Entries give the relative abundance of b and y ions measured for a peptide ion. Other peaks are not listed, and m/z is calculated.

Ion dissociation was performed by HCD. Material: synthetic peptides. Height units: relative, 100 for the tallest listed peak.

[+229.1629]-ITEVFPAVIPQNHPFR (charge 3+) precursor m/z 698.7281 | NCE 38
[895.453,100] "y7"
[819.481,75] "b5"
[672.413,70] "b4"
[573.345,40] "b3"
[448.230,30] "y7^2"
[987.571,26] "b7"
[419.240,19] "y3"
[1008.537,12] "y8"
[670.342,10] "y5"
[1086.640,10] "b8"
[343.254,8] "b1"
[556.299,8] "y4"
[798.401,7] "y6"
[175.119,6] "y1"
[1107.606,6] "y9"
[1275.696,6] "y11"
[444.302,4] "b2"
[1178.643,4] "y10"
[916.534,3] "b6"
[399.704,2] "y6^2"
[504.772,2] "y8^2"
[322.187,1] "y2"
[1199.724,1] "b9"

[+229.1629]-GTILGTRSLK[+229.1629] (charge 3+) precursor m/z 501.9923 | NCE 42
[502.327,100] "y7^2"
[501.323,65] "b3"
[376.276,47] "y1"
[388.239,42] "b2"
[576.392,42] "y3"
[614.407,23] "b4"
[489.360,22] "y2"
[671.429,19] "b5"
[464.793,9] "b7^2"
[287.192,8] "b1"
[772.477,6] "b6"
[508.309,5] "b8^2"
[558.869,5] "y8^2"
[609.393,4] "y9^2"
[445.785,3] "y6^2"
[564.851,3] "b9^2"
[366.750,2] "y4^2"
[417.274,2] "y5^2"
[890.562,2] "y6"
[1003.646,2] "y7"
[1128.694,2] "b9"

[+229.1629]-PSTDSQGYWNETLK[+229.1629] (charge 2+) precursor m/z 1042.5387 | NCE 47
[630.330,100] "b4"
[376.276,66] "y1"
[414.255,36] "b2"
[902.442,30] "b7"
[489.360,21] "y2"
[845.420,18] "b6"
[717.362,16] "b5"
[515.303,14] "b3"
[590.407,14] "y3"
[1065.505,7] "b8"
[327.223,4] "b1"
[833.493,4] "y5"
[719.450,3] "y4"

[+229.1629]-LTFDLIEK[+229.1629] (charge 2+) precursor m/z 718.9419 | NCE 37
[706.397,100] "b4"
[731.486,59] "y4"
[343.254,53] "b1"
[376.276,50] "y1"
[505.318,44] "y2"
[819.481,44] "b5"
[1094.630,35] "y7"
[444.302,29] "b2"
[618.402,26] "y3"
[932.565,26] "b6"
[846.513,21] "y5"
[993.582,21] "y6"
[1061.608,18] "b7"
[591.370,12] "b3"

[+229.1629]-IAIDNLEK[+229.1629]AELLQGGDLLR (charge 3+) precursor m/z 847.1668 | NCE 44
[343.254,100] "b1"
[175.119,78] "y1"
[401.287,69] "y3"
[414.291,49] "b2"
[642.402,45] "b4"
[756.445,28] "b5"
[527.375,18] "b3"
[778.458,16] "b10^2"
[871.500,15] "y8"
[998.572,15] "b7"
[984.584,13] "y9"
[869.529,12] "b6"
[1184.663,12] "y11"
[630.357,11] "y6"
[678.419,10] "b8^2"
[758.416,9] "y7"
[288.203,8] "y2"
[835.000,8] "b11^2"
[573.336,7] "y5"
[1113.626,7] "y10"
[771.464,5] "y12^2"
[891.542,5] "b12^2"
[955.572,5] "b13^2"
[713.937,4] "b9^2"

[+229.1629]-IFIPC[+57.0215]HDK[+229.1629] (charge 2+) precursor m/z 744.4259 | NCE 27
[885.445,100] "y5"
[603.407,84] "b3"
[376.276,49] "y1"
[490.323,44] "b2"
[343.254,33] "b1"
[1145.598,18] "y7"
[1112.576,16] "b7"
[491.303,11] "y2"
[998.529,10] "y6"
[443.226,9] "y5^2"
[628.362,6] "y3"
[499.768,3] "y6^2"
[573.302,3] "y7^2"
[860.490,3] "b5"
[788.392,2] "y4"
[997.549,2] "b6"

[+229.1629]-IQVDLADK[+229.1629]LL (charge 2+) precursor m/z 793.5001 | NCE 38
[343.254,100] "b1"
[602.444,97] "y3"
[685.408,94] "b4"
[471.313,80] "b2"
[984.556,63] "b7"
[671.411,52] "b8^2"
[901.592,44] "y6"
[727.953,30] "b9^2"
[788.508,28] "y5"
[570.381,27] "b3"
[798.492,25] "b5"
[717.471,24] "y4"
[1243.746,24] "y9"
[1016.619,23] "y7"
[869.529,20] "b6"
[1115.687,14] "y8"

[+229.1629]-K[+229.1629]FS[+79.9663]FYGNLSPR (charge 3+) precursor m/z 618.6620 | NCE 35
[586.331,100] "y5"
[643.352,6] "y6"
[175.119,3] "y1"
[294.218,3] "b1^2"
[367.752,3] "b2^2"
[272.172,2] "y2"
[806.416,2] "y7"
[953.484,2] "y8"
[359.204,1] "y3"
[691.849,1] "b7^2"

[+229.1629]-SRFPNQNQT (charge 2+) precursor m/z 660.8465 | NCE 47
[473.303,100] "b2"
[831.467,94] "b5"
[480.267,65] "b6^2"
[416.237,59] "b5^2"
[537.288,53] "b7^2"
[317.202,47] "b1"
[120.066,35] "y1"
[717.424,35] "b4"
[1073.569,29] "b7"
[959.526,24] "b6"
[620.372,18] "b3"
[701.321,18] "y6"
[359.216,12] "b4^2"
[248.124,6] "y2"